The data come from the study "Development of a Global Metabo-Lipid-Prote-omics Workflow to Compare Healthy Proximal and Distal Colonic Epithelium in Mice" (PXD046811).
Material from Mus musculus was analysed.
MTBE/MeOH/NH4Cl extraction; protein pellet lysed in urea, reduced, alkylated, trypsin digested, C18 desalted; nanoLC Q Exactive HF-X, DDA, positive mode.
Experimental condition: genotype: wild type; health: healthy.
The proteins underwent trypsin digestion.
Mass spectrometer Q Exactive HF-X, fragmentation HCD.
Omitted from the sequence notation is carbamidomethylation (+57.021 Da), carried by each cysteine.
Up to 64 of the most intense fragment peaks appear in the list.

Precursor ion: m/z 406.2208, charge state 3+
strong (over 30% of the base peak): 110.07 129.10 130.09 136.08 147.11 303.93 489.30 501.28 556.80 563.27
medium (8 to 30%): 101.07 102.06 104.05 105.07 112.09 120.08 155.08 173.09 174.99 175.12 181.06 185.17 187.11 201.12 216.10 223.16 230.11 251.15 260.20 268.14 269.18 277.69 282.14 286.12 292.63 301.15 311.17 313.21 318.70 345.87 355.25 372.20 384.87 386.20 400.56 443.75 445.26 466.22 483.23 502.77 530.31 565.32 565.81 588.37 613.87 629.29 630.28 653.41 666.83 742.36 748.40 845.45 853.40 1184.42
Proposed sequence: SQRPCVTQIK
Estimated confidence: secure, 99%
PTMs: only the fixed ones; Elemental formula: C50H89N17O16S; Monoisotopic mass: 1215.6394 Da; Backbone bonds with an ion: 7 of 9; From protein: Krueppel-like factor 5 (Klf5, Q9Z0Z7); Location: 142-151; Observed mass: 1215.641 Da; Order taken from the database: S1-Q2, T7-Q8
Assigned peaks:
- 147.11: y1
- 260.20: y2
- 489.30: y4
- 588.37: y5
- 748.40: y6
- 845.45: y7
- 501.28: y8 2+
- 216.10: b2
- 372.20: b3
- 629.29: b5
- 129.10: y1-H2O
- 130.09: y1-NH3
- 556.80: y9-NH3 2+
- 101.07: Q immonium
- 112.09: R-NH3 immonium